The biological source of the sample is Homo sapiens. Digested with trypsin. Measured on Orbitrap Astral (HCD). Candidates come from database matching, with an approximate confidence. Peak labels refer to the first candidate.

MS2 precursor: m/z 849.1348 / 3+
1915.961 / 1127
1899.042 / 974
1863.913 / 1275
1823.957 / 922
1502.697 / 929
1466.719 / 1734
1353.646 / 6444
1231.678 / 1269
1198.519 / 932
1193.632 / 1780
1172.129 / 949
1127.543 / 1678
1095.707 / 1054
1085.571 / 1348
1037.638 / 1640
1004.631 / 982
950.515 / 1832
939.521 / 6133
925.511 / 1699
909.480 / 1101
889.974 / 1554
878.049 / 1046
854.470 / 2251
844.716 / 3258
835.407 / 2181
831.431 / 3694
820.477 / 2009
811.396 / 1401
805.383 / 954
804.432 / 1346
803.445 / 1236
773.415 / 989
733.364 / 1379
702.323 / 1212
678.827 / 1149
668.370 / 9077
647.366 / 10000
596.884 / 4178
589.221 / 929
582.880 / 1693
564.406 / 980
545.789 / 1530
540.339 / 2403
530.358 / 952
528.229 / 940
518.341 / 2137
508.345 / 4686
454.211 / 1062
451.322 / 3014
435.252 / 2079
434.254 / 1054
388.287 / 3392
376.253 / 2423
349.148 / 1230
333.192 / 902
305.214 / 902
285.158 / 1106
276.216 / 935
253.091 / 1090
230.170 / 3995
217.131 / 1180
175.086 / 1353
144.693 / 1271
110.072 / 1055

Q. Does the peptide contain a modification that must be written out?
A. Yes, the peptide is modified: a TMTpro tag on the N-terminus, a TMTpro tag on K5, carbamidomethylation on C9, carbamidomethylation on C13 and a TMTpro tag on K15.

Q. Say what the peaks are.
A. 305.214: tag ion | 376.253: b_1 | 451.322: y_1 | 508.345: y_2 | 540.339: b_5++ | 596.884: b_6++ | 647.366: b_4 | 668.370: y_3 | 854.470: b_10++ | 889.974: b_11++ | 939.521: b_12++ | 1085.571: y_14++ | 1127.543: y_7 | 1353.646: y_9 | 1466.719: y_10 | 1899.042: y_11

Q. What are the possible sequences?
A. [+304.2071]-AVGDK[+304.2071]LPEC[+57.0215]EAVC[+57.0215]GK[+304.2071]
How sure: secure, 99%

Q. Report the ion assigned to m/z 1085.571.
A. You are looking at y_14++ at m/z 1085.571, which corresponds to the last 14 residues (VGDKLPECEAVCGK), charge 2+.

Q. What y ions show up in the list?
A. y1, y2, y3, y7, y9, y10, y11 and y14.

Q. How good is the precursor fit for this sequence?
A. Against the calculated m/z of 849.1360, the error is -1.4 ppm.